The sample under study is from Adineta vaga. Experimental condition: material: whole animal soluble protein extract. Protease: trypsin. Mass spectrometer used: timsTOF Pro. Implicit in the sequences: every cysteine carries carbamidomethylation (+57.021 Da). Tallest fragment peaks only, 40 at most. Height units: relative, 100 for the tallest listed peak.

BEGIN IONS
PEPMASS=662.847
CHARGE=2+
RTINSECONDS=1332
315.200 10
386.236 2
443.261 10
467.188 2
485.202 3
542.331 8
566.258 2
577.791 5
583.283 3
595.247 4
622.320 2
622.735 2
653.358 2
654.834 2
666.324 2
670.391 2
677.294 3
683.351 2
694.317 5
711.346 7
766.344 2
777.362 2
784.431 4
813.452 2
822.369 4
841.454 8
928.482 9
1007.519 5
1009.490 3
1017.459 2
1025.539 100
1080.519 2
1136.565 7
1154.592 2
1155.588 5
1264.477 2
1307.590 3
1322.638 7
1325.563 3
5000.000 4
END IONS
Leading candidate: GIEPSGNQVGAPAK (confidence 0.99)
Modified residues: none; Formula: C56H93N17O20; Monoisotopic mass: 1323.6783 Da; Matched intensity: 70%
Fragment ions:
y3	315.200
y4	386.236
y5	443.261
y6	542.331
y7	670.391
y8	784.431
y9	841.454
y10	928.482
y11	1025.539
y12	1154.592
y12++	577.791
y7-NH3	653.358
y11-H2O	1007.519
y12-H2O	1136.565
b8-NH3	766.344
int PSGNQV	583.283